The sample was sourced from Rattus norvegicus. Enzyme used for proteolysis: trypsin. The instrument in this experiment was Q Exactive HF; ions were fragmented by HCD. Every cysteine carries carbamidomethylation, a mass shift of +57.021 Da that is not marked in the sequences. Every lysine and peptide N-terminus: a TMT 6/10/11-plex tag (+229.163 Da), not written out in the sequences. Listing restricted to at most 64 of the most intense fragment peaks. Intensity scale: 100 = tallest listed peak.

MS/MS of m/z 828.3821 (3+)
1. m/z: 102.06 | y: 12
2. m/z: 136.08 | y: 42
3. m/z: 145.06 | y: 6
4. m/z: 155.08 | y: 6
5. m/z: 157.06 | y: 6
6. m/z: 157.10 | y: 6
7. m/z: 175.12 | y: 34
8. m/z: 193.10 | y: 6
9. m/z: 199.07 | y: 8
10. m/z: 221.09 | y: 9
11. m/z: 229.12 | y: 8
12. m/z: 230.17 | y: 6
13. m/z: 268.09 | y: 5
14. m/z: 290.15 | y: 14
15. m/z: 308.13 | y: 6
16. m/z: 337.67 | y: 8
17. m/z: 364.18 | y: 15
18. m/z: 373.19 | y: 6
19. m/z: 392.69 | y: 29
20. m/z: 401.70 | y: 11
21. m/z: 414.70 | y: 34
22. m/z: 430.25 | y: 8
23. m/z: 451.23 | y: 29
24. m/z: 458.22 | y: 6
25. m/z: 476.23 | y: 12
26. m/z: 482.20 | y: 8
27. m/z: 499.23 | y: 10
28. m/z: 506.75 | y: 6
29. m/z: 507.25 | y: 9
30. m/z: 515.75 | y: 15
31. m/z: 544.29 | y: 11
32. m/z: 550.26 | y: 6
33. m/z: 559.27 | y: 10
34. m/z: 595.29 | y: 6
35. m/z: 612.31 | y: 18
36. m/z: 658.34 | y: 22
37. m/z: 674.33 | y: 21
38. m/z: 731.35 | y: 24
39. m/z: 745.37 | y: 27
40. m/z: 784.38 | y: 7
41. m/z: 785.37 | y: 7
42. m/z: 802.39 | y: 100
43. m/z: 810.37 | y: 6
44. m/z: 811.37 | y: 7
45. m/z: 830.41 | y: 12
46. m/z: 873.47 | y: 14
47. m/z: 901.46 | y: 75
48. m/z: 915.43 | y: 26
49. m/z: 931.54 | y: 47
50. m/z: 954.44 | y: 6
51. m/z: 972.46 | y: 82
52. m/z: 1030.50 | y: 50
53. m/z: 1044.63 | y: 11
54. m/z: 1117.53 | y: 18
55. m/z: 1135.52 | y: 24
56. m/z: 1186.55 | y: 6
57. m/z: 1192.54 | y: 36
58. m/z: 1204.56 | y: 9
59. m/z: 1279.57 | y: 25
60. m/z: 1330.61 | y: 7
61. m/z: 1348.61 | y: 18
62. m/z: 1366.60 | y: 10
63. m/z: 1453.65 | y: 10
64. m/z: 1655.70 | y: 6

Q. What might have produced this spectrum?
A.
1. AENNSGVESSSGYGSPGPTWDR 99%

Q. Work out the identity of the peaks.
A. {"802.39": "b6", "972.46": "y9", "901.46": "b7", "1030.50": "b8", "136.08": "immonium Y", "1192.54": "y11", "414.70": "y7^2", "175.12": "y1", "745.37": "b5", "915.43": "y8", "1279.57": "y12", "1135.52": "y10", "731.35": "y6", "658.34": "b4", "674.33": "y5", "1348.61": "b12", "1117.53": "b9", "290.15": "y2", "873.47": "a7", "476.23": "y3", "102.06": "immonium E", "544.29": "b3", "1366.60": "y13", "1204.56": "b10", "221.09": "int(GY)", "430.25": "b2", "229.12": "int(VE)", "337.67": "y5^2", "785.37": "b6-NH3", "784.38": "b6-H2O", "811.37": "y7-NH3", "1330.61": "b12-H2O", "155.08": "int(PG)", "193.10": "int(GY-CO)", "954.44": "y9-H2O", "230.17": "tag ion", "157.10": "int(GV)", "145.06": "int(SG)", "458.22": "y8^2", "1186.55": "b10-H2O", "308.13": "int(SGY)"}

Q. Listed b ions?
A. b2, b3, b4, b5, b6, b7, b8, b9, b10 and b12.

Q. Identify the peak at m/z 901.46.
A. m/z 901.46 = b7; the first 7 residues (AENNSGV), charge 1+.

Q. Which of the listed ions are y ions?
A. y1, y2, y3, y5, y6, y7, y8, y9, y10, y11, y12 and y13.